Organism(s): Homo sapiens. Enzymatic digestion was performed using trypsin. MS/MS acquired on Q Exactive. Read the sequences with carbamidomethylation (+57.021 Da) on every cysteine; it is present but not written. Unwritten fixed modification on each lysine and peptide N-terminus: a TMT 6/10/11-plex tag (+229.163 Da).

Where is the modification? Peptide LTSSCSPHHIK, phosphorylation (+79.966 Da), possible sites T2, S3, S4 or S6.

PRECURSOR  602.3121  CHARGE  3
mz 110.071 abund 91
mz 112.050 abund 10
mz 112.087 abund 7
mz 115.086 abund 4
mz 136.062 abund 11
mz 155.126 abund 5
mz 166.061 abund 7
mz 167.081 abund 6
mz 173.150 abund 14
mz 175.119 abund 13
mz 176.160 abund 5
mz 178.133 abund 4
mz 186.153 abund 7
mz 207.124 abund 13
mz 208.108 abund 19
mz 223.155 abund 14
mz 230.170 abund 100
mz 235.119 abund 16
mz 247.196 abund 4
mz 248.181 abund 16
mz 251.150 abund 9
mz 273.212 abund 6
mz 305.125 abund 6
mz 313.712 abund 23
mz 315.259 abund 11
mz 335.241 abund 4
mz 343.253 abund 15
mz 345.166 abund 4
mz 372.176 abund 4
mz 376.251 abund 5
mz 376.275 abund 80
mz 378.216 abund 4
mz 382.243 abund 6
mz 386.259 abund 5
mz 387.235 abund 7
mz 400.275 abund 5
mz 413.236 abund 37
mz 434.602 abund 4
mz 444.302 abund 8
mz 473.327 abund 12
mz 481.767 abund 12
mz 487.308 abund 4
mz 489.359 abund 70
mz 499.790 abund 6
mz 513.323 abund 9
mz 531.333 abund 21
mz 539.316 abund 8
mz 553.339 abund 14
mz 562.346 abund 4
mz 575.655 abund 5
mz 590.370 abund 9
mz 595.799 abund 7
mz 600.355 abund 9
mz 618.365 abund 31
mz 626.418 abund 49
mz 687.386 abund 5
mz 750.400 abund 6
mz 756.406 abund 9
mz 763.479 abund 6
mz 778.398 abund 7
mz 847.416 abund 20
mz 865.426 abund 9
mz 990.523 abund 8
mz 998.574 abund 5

Placement on S6 fits b4 at 618.365 and b5 at 778.398; placement on S4 does not. The observation of b3 at 531.333, b4 at 618.365 and b5 at 778.398 is consistent with S6 and inconsistent with S3. It is S6, and not T2, that fits b2 at 444.302, b3 at 531.333 and b4 at 618.365. The modification resides on S6; written in full, LTSSCS[Phospho]PHHIK.

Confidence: 0.99
Fragment ions: 376.275 y1, 489.359 y2, 626.418 y3, 313.712 y3++, 763.479 y4, 382.243 y4++, 343.253 b1, 444.302 b2, 531.333 b3, 618.365 b4, 778.398 b5, 513.323 b3-H2O, 600.355 b4-H2O, 847.416 b6-H3PO4, 315.259 a1, 590.370 a4, 750.400 a5, 207.124 internal-PH-CO, 223.155 internal-HI-CO, 235.119 internal-PH, 251.150 internal-HI, 372.176 internal-PHH, 110.071 immonium H, 230.170 tag ion